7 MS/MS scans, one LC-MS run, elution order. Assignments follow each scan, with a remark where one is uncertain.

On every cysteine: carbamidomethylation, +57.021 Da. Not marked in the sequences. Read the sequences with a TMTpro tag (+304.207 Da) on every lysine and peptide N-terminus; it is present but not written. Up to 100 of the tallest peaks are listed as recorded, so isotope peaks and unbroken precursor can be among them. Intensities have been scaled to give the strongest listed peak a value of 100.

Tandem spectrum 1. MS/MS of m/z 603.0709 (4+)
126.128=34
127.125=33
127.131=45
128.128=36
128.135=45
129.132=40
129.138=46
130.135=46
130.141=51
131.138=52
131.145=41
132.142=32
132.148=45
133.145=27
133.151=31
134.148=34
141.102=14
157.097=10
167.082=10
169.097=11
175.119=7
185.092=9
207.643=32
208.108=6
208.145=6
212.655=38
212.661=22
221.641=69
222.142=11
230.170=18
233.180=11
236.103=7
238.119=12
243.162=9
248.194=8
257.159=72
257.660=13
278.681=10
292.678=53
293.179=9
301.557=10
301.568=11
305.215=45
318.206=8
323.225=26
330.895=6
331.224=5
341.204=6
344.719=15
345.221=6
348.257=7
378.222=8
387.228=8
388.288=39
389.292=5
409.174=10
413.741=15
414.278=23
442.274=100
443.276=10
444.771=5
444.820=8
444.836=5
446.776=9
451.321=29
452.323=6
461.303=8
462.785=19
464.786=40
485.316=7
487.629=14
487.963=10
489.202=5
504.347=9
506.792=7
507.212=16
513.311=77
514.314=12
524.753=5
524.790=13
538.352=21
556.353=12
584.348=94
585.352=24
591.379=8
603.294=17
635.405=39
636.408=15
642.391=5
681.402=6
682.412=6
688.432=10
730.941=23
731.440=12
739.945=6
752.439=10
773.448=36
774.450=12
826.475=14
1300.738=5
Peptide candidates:
  HAAPAPSAKS[Phospho]S[Phospho]PSK selected as M+1: toss-up
  HAAPAPS[Phospho]AKSS[Phospho]PSK selected as M+1: long shot
  HAAPAPS[Phospho]AKS[Phospho]SPSK selected as M+1: long shot
These differ only in where the modification sits.
From protein: Dihydropyrimidinase-related protein 1 (Crmp1, P97427)
Peak identities for the first candidate: reporter ion = 126.128 | reporter ion = 127.125 | reporter ion = 127.131 | reporter ion = 128.128 | reporter ion = 128.135 | reporter ion = 129.132 | reporter ion = 129.138 | reporter ion = 130.135 | reporter ion = 130.141 | reporter ion = 131.138 | reporter ion = 131.145 | reporter ion = 132.142 | reporter ion = 132.148 | reporter ion = 133.145 | reporter ion = 133.151 | reporter ion = 134.148 | int(AP-28) = 141.102 | int(PS-28) = 157.097 | int(PS-18) = 167.082 | int(AP) = 169.097 | int(PS) = 185.092 | b1^2+ = 221.641 | b1^2+ M+1 = 222.142 | b2^2+ = 257.159 | b2^2+ M+1 = 257.660 | b3^2+ = 292.678 | b3^2+ M+1 = 293.179 | tag ion = 305.215 | y3^2+ = 318.206 | b4^2+ = 341.204 | a1 = 414.278 | b1 = 442.274 | b1 M+1 = 443.276 | y1 = 451.321 | y1 M+1 = 452.323 | a2 = 485.316 | int(AK) = 504.347 | b2 = 513.311 | b2 M+1 = 514.314 | y2 = 538.352 | a3 = 556.353 | b3 = 584.348 | b3 M+1 = 585.352 | int(SAK) = 591.379 | y3 = 635.405 | y3 M+1 = 636.408 | b4 = 681.402 | int(PSAK) = 688.432 | b5 = 752.439

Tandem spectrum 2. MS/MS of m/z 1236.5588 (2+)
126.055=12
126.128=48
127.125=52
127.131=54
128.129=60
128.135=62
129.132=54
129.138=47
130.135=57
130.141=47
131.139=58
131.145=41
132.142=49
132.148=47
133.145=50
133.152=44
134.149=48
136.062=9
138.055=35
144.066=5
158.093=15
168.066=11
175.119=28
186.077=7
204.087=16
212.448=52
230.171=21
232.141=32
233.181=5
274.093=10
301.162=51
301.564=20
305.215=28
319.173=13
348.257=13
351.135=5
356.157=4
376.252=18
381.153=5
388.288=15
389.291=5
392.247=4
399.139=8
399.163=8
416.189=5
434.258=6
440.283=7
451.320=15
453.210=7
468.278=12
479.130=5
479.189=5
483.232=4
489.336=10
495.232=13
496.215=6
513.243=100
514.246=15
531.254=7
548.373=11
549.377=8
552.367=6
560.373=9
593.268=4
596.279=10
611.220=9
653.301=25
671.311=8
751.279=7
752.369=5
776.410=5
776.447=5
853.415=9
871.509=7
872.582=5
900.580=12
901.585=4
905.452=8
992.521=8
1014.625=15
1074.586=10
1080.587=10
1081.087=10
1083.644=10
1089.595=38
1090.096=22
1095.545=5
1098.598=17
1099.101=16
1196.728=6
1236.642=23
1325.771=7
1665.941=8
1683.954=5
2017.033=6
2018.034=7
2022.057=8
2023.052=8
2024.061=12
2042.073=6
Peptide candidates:
  YKNS[Phospho]LETVGT[Phospho]PDS[Phospho]GR: toss-up
  YKNSLET[Phospho]VGT[Phospho]PDS[Phospho]GR: toss-up
These differ only in where the modification sits.
From protein: Synaptotagmin-7 (Syt7, Q9R0N7)
Peak identities for the first candidate: reporter ion = 126.128 | reporter ion = 127.125 | reporter ion = 127.131 | reporter ion = 128.129 | reporter ion = 128.135 | reporter ion = 129.132 | reporter ion = 129.138 | reporter ion = 130.135 | reporter ion = 130.141 | reporter ion = 131.139 | reporter ion = 131.145 | reporter ion = 132.142 | reporter ion = 132.148 | reporter ion = 133.145 | reporter ion = 133.152 | reporter ion = 134.149 | y1-17 = 158.093 | y1 = 175.119 | y2 = 232.141 | y3-98 = 301.162 | tag ion = 305.215 | y3 = 399.139 | y4-98 = 416.189 | a1 = 440.283 | b1 = 468.278 | y5-98 = 513.243 | y5-98 M+1 = 514.246 | y5 = 611.220 | y7-98 = 751.279 | a2 = 872.582 | b2 = 900.580 | b2 M+1 = 901.585 | b3 = 1014.625 | b4-98 = 1083.644 | b5-98 = 1196.728 | b6-98 = 1325.771

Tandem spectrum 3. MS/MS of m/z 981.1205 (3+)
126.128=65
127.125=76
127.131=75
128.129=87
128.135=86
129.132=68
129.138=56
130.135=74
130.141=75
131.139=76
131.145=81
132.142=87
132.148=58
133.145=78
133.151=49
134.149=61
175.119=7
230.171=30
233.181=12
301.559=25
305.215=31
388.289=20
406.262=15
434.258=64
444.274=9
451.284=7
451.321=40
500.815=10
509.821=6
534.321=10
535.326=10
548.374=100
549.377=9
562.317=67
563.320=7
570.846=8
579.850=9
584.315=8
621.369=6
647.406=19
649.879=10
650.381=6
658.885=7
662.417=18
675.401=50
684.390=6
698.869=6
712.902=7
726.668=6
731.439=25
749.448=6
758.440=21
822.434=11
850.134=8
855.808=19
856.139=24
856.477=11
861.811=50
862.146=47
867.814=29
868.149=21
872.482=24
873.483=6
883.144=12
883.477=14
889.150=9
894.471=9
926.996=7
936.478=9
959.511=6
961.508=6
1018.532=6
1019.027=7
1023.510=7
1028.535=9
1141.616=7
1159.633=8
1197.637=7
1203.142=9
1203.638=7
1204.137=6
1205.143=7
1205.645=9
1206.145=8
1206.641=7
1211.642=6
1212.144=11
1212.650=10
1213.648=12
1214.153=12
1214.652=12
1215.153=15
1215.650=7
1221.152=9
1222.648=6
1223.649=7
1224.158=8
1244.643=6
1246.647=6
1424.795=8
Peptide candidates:
  EQLM[Oxidation]NSS[Phospho]LGSGTAS[Phospho]LRS[Phospho]NPK: long shot
  EQLM[Oxidation]NSS[Phospho]LGS[Phospho]GTASLRS[Phospho]NPK: long shot
  EQLM[Oxidation]NSS[Phospho]LGSGT[Phospho]ASLRS[Phospho]NPK: long shot
  EQLM[Oxidation]NSSLGS[Phospho]GTAS[Phospho]LRS[Phospho]NPK: long shot
These differ only in where the modification sits.
Peak identities for the first candidate: reporter ion = 126.128 | reporter ion = 127.125 | reporter ion = 127.131 | reporter ion = 128.129 | reporter ion = 128.135 | reporter ion = 129.132 | reporter ion = 129.138 | reporter ion = 130.135 | reporter ion = 130.141 | reporter ion = 131.139 | reporter ion = 131.145 | reporter ion = 132.142 | reporter ion = 132.148 | reporter ion = 133.145 | reporter ion = 133.151 | reporter ion = 134.149 | tag ion = 305.215 | a1 = 406.262 | b1 = 434.258 | y5-98^2+ = 444.274 | y1 = 451.321 | y6-98^2+ = 500.815 | a2 = 534.321 | y2 = 548.374 | y2 M+1 = 549.377 | b2 = 562.317 | b2 M+1 = 563.320 | y7-98^2+ = 584.315 | a3 = 647.406 | y3 = 662.417 | b3 = 675.401 | y10-98^2+ = 698.869 | y4-98 = 731.439 | b4-64 = 758.440 | b4 = 822.434 | b5-64 = 872.482 | b5-64 M+1 = 873.483 | b5 = 936.478 | b6-64 = 959.511 | b6 = 1023.510

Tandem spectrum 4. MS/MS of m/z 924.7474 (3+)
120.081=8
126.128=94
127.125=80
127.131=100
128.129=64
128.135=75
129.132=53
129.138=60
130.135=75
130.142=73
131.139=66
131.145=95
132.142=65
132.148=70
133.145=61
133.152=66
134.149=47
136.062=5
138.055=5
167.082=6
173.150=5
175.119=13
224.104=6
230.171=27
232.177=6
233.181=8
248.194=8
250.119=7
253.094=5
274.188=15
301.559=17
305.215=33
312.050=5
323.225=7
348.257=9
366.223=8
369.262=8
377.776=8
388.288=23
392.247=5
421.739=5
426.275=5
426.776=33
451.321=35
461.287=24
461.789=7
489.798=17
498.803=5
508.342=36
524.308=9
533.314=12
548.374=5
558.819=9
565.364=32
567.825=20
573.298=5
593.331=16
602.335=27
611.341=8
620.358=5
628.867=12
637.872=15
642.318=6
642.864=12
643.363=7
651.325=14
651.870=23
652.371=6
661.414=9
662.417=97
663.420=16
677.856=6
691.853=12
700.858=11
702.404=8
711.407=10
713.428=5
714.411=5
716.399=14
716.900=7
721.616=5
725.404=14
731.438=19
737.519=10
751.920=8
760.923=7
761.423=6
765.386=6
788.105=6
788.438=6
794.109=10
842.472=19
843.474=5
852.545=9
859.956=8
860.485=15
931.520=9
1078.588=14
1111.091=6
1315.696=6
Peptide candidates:
  KDS[Phospho]GS[Phospho]S[Phospho]SVFAES[Phospho]PGGK: long shot
  KDS[Phospho]GS[Phospho]SS[Phospho]VFAES[Phospho]PGGK: long shot
  KDS[Phospho]GSS[Phospho]S[Phospho]VFAES[Phospho]PGGK: long shot
  KDSGS[Phospho]S[Phospho]S[Phospho]VFAES[Phospho]PGGK: long shot
These differ only in where the modification sits.
From protein: SRC kinase signaling inhibitor 1 (Srcin1, Q9QWI6)
Peak identities for the first candidate: imm(F) = 120.081 | reporter ion = 126.128 | reporter ion = 127.125 | reporter ion = 127.131 | reporter ion = 128.129 | reporter ion = 128.135 | reporter ion = 129.132 | reporter ion = 129.138 | reporter ion = 130.135 | reporter ion = 130.142 | reporter ion = 131.139 | reporter ion = 131.145 | reporter ion = 132.142 | reporter ion = 132.148 | reporter ion = 133.145 | reporter ion = 133.152 | reporter ion = 134.149 | tag ion = 305.215 | y5-98^2+ = 366.223 | b1^2+ = 369.262 | b2^2+ = 426.776 | y1 = 451.321 | b3-98^2+ = 461.287 | b3-98^2+ M+1 = 461.789 | b4-98^2+ = 489.798 | y2 = 508.342 | y3 = 565.364 | b5-98^2+ = 573.298 | y4 = 662.417 | y4 M+1 = 663.420 | y5-98 = 731.438 | b1 = 737.519 | b2 = 852.545 | y6-98 = 860.485 | y7-98 = 931.520 | y8-98 = 1078.588

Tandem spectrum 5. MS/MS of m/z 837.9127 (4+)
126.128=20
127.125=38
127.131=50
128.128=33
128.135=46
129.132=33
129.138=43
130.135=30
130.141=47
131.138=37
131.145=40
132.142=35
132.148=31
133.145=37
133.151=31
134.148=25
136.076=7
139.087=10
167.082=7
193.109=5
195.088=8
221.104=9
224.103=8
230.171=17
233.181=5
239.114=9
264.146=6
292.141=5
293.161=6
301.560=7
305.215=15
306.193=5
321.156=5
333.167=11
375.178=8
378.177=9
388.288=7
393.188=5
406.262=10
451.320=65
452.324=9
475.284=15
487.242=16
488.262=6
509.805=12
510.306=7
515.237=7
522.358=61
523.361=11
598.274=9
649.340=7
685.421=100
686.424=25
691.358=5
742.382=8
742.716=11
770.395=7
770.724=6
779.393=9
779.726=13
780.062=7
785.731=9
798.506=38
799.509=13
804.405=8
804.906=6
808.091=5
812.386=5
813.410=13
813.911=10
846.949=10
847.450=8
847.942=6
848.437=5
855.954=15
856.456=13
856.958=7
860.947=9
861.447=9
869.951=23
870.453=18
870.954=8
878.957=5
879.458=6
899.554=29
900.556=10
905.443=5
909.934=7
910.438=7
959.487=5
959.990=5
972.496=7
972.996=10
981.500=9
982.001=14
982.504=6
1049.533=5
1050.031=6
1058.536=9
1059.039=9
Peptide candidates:
  TS[Phospho]SESIYSRPGSSIPGS[Phospho]PGHTIYAK selected as M+1: toss-up
  TSS[Phospho]ESIYSRPGSSIPGS[Phospho]PGHTIYAK selected as M+1: long shot
  TSSES[Phospho]IYSRPGSSIPGS[Phospho]PGHTIYAK selected as M+1: long shot
These differ only in where the modification sits.
From protein: Actin-binding LIM protein 1 (Ablim1, Q8K4G5)
Peak identities for the first candidate: reporter ion = 126.128 | reporter ion = 127.125 | reporter ion = 127.131 | reporter ion = 128.128 | reporter ion = 128.135 | reporter ion = 129.132 | reporter ion = 129.138 | reporter ion = 130.135 | reporter ion = 130.141 | reporter ion = 131.138 | reporter ion = 131.145 | reporter ion = 132.142 | reporter ion = 132.148 | reporter ion = 133.145 | reporter ion = 133.151 | reporter ion = 134.148 | imm(Y) = 136.076 | int(GH) = 195.088 | int(HT-18) = 221.104 | int(HT) = 239.114 | int(PGH) = 292.141 | tag ion = 305.215 | int(PGHT) = 393.188 | b1 = 406.262 | y1 = 451.320 | y1 M+1 = 452.324 | b2-98 = 475.284 | y6-18^2+ = 509.805 | y6-18^2+ M+1 = 510.306 | y2 = 522.358 | y2 M+1 = 523.361 | b9-98^2+ = 649.340 | y3 = 685.421 | y3 M+1 = 686.424 | b4-98 = 691.358 | y4 = 798.506 | y4 M+1 = 799.509 | y12-17^2+ = 804.405 | y12-17^2+ M+1 = 804.906 | b13-98^2+ = 813.410 | b13-98^2+ M+1 = 813.911 | b14-98^2+ = 869.951 | b14-98^2+ M+1 = 870.453 | b14-98^2+ M+2 = 870.954 | y5 = 899.554 | y5 M+1 = 900.556 | b14-18^2+ = 909.934 | b14-18^2+ M+1 = 910.438

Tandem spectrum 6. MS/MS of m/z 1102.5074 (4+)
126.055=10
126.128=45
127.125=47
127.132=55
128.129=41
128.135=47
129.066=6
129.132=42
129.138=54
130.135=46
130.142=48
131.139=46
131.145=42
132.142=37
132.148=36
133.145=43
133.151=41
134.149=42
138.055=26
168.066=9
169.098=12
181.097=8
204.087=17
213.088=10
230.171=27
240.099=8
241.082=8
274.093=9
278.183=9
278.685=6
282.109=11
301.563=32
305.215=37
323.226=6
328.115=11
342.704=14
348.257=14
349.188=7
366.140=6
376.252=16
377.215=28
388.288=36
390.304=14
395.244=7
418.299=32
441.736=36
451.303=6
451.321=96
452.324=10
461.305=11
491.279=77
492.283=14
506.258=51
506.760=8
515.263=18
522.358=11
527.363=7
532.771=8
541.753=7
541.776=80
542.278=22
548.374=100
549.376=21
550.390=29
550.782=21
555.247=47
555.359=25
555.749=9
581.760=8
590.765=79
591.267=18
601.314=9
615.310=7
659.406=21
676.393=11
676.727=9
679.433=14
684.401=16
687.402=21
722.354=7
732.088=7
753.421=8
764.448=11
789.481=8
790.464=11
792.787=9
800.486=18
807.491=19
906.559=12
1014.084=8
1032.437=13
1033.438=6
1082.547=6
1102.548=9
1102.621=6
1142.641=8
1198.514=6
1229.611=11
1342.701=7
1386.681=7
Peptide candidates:
  LHES[Phospho]EEAFIPDDSSQYRT[Phospho]PS[Phospho]PGEQQQVQEVK: long shot
  LHES[Phospho]EEAFIPDDS[Phospho]SQYRTPS[Phospho]PGEQQQVQEVK: long shot
  LHES[Phospho]EEAFIPDDSS[Phospho]QYRTPS[Phospho]PGEQQQVQEVK: long shot
  LHES[Phospho]EEAFIPDDS[Phospho]SQYRT[Phospho]PSPGEQQQVQEVK: long shot
These differ only in where the modification sits.
Peak identities for the first candidate: reporter ion = 126.128 | reporter ion = 127.125 | reporter ion = 127.132 | reporter ion = 128.129 | reporter ion = 128.135 | reporter ion = 129.132 | reporter ion = 129.138 | reporter ion = 130.135 | reporter ion = 130.142 | reporter ion = 131.139 | reporter ion = 131.145 | reporter ion = 132.142 | reporter ion = 132.148 | reporter ion = 133.145 | reporter ion = 133.151 | reporter ion = 134.149 | int(PD) = 213.088 | b2^2+ = 278.183 | b2^2+ M+1 = 278.685 | tag ion = 305.215 | int(PDD) = 328.115 | b3^2+ = 342.704 | b4-98^2+ = 377.215 | a1 = 390.304 | y4-18^2+ = 395.244 | b1 = 418.299 | b5-98^2+ = 441.736 | y1 = 451.321 | y1 M+1 = 452.324 | b6-98^2+ = 506.258 | b6-98^2+ M+1 = 506.760 | a2 = 527.363 | b7-98^2+ = 541.776 | b7-98^2+ M+1 = 542.278 | y2 = 550.390 | b6^2+ = 555.247 | b2 = 555.359 | b6^2+ M+1 = 555.749 | b7-18^2+ = 581.760 | b7^2+ = 590.765 | b7^2+ M+1 = 591.267 | b8-98^2+ = 615.310 | y3 = 679.433 | b3 = 684.401 | b4-98 = 753.421 | y4-18 = 789.481 | y4-17 = 790.464 | y4 = 807.491 | y5 = 906.559 | b7-98 = 1082.547 | b8-98 = 1229.611 | b9-98 = 1342.701

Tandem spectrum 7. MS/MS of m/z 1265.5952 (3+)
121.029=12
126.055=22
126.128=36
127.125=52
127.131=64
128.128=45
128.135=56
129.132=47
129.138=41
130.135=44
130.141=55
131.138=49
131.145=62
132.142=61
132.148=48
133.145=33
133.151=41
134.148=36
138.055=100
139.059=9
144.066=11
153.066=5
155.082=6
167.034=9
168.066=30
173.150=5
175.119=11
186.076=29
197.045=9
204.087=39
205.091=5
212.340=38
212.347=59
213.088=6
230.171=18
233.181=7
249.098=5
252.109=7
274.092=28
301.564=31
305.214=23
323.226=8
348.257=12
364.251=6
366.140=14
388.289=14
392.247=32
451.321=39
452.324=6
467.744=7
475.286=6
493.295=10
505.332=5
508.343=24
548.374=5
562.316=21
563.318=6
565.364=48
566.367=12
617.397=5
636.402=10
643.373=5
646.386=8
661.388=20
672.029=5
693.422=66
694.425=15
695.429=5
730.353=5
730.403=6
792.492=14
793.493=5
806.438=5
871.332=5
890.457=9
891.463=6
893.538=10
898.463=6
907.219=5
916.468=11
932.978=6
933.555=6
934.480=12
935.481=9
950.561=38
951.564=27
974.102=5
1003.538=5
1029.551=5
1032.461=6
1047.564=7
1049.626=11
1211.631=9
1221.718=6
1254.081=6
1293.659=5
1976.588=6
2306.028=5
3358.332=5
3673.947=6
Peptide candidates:
  STS[Phospho]VSGEIYT[Phospho]LEHNDGSQSDTAVGTVGAGGK selected as M+2: long shot
  STS[Phospho]VSGEIYTLEHNDGS[Phospho]QSDTAVGTVGAGGK selected as M+2: long shot
  STS[Phospho]VSGEIY[Phospho]TLEHNDGSQSDTAVGTVGAGGK selected as M+2: long shot
  STS[Phospho]VSGEIYTLEHNDGSQS[Phospho]DTAVGTVGAGGK selected as M+2: long shot
These differ only in where the modification sits.
Peak identities for the first candidate: reporter ion = 126.128 | reporter ion = 127.125 | reporter ion = 127.131 | reporter ion = 128.128 | reporter ion = 128.135 | reporter ion = 129.132 | reporter ion = 129.138 | reporter ion = 130.135 | reporter ion = 130.141 | reporter ion = 131.138 | reporter ion = 131.145 | reporter ion = 132.142 | reporter ion = 132.148 | reporter ion = 133.145 | reporter ion = 133.151 | reporter ion = 134.148 | tag ion = 305.214 | a1 = 364.251 | b1 = 392.247 | y1 = 451.321 | y1 M+1 = 452.324 | b2-18 = 475.286 | b2 = 493.295 | y2 = 508.343 | b3-98 = 562.316 | b3-98 M+1 = 563.318 | y3 = 565.364 | y3 M+1 = 566.367 | y4 = 636.402 | b4-98 = 661.388 | y5 = 693.422 | y5 M+1 = 694.425 | y5 M+2 = 695.429 | y6 = 792.492 | y6 M+1 = 793.493 | y7 = 893.538 | b7-98 = 934.480 | b7-98 M+1 = 935.481 | y8 = 950.561 | y8 M+1 = 951.564 | b7 = 1032.461 | b8-98 = 1047.564 | y9 = 1049.626 | y11 = 1221.718

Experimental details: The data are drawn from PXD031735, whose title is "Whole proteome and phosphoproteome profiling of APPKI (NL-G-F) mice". Source species: Mus musculus. Recorded for this sample: material: brain. The digest was prepared with trypsin. Precursors were fragmented using HCD; instrument: Q Exactive HF.